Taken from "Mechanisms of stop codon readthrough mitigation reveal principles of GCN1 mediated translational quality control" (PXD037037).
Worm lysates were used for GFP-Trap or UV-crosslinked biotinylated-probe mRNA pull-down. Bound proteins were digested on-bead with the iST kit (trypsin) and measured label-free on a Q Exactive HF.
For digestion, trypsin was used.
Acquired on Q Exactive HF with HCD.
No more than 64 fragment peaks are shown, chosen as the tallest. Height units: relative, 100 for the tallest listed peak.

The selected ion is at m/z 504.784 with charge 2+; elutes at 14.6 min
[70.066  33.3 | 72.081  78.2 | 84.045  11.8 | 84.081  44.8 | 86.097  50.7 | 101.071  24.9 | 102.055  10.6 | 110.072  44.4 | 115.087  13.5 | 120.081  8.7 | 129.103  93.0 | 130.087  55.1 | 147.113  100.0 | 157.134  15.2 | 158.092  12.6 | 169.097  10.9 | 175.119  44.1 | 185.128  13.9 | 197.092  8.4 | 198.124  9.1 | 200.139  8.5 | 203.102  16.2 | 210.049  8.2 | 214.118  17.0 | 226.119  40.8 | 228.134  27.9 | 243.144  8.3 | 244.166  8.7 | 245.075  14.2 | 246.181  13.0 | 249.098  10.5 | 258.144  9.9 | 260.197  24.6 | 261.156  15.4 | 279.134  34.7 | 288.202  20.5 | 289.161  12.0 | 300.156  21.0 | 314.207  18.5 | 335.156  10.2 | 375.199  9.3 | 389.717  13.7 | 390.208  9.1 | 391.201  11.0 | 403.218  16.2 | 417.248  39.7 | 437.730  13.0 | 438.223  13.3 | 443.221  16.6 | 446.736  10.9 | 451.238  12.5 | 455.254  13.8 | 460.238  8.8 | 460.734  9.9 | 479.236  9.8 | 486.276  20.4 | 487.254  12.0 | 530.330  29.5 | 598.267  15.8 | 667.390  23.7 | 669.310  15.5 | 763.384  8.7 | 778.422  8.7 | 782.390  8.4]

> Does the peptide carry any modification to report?
The answer is no.

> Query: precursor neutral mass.
Computed: 1007.553 Da. Method: (m/z − 1.00728) × 2.

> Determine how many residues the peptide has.
It has 10 residues.

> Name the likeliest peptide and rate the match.
VNQHIGGGVK
Certainty: high, 99%

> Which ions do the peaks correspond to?
72.081: imm V; 84.045: imm Q-NH3; 84.081: imm K-NH3; 86.097: imm L/I; 101.071: imm Q; 110.072: imm H; 129.103: y1-H2O; 130.087: y1-NH3; 147.113: y1; 197.092: b2-NH3; 214.118: b2; 246.181: y2; 389.717: y8-NH3 2+; 417.248: y5; 446.736: y9-NH3 2+; 451.238: a4; 455.254: y9 2+; 479.236: b4; 530.330: y6; 667.390: y7; 763.384: b8; 778.422: y8-NH3
Likely co-fragmented peptide: AGVLAGHDNR/2 at m/z 505.26, with 175.119: y1; 228.134: b3; 289.161: y2; 598.267: y5; 669.310: y6; 782.390: y7